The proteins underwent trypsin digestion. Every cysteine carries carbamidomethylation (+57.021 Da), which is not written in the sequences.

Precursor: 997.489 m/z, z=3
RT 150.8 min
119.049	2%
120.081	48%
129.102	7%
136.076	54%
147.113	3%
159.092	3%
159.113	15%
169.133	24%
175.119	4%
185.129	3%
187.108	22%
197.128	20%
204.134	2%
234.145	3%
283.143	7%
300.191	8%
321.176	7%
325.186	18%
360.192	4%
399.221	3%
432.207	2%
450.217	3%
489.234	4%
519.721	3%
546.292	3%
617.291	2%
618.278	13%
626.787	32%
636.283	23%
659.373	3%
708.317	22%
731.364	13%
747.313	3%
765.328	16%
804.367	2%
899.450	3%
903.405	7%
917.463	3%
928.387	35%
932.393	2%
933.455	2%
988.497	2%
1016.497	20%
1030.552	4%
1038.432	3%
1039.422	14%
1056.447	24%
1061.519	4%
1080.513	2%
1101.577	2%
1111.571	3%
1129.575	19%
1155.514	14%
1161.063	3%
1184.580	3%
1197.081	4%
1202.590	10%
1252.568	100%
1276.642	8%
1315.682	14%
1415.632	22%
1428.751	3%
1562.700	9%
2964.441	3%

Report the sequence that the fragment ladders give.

Neutral mass 2989.445 Da (precursor m/z 997.489, 3+).

y fragments, read from the C-terminus, starting with one water and one proton (19.018):
y1 147.113: +128.095 = K
y2 234.145: +87.032 = S
y3 321.176: +87.031 = S
y4 450.217: +129.041 = E
y? 636.283: +186.066 = a gap that could be W, or A + D, or E + G
y? 765.328: +129.045 = E
y? 928.387: +163.059 = Y
y? 1056.447: +128.060 = Q
y? 1155.514: +99.067 = V
y? 1252.568: +97.054 = P
y? 1415.632: +163.064 = Y
y? 1562.700: +147.068 = F
Remaining mass between the last y ion and MH+: 1427.75 = a gap of unknown composition

b series, read from the N-terminus, starting from a proton (1.007):
b2 187.108: +186.101 = a gap that could be S + V
b3 300.191: +113.083 = L/I
b? 659.373: +359.182 = a gap of unknown composition
b? 917.463: +258.090 = perhaps E + E
b? 1030.552: +113.089 = L/I
b? 1202.590: +172.038 = a gap that could be D + G
b? 1315.682: +113.092 = L/I
b? 1428.751: +113.069 = L/I

Sequence with mass gaps: (186.101 Da)L(359.182 Da)(258.090 Da)L(172.038 Da)LLFYPVQYE(186.066 Da)ESSK. L stands for leucine or isoleucine, which have the same mass.

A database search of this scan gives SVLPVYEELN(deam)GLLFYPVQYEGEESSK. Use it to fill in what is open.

186.101 = SV (calculated 186.100)
359.182 = PVY (calculated 359.185)
258.090 = EE (calculated 258.085)
172.038 = N(deam)G (calculated 172.048)
186.066 = GE (calculated 186.064)
Whole peptide: calculated 2989.448 Da, measured 2989.445.

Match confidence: 95%
Fragment assignments:
147.113: y1 +K
234.145: y2 +S
321.176: y3 +S
450.217: y4 +E
636.283: y6 +GE
765.328: y7 +E
928.387: y8 +Y
1056.447: y9 +Q
1155.514: y10 +V
1252.568: y11 +P
626.787: y11(2+)
1415.632: y12 +Y
708.317: y12(2+)
1562.700: y13 +F
187.108: b2 +SV
300.191: b3 +L
659.373: b6 +PVY
917.463: b8 +EE
1030.552: b9 +L
1202.590: b11 +N(deam)G
1315.682: b12 +L
1428.751: b13 +L
129.102: y1-18
432.207: y4-18
618.278: y6-18
747.313: y7-18
1038.432: y9-18
1039.422: y9-17
519.721: y9-18(2+)
899.450: b8-18
1184.580: b11-18
159.113: a2
169.133: int PV-28
197.128: int PV
325.186: int PVQ
360.192: int PVY
399.221: int LN(deam)GL
489.234: int PVYE
617.291: int PVQYE
731.364: int PVYEEL
120.081: Imm-F
136.076: Imm-Y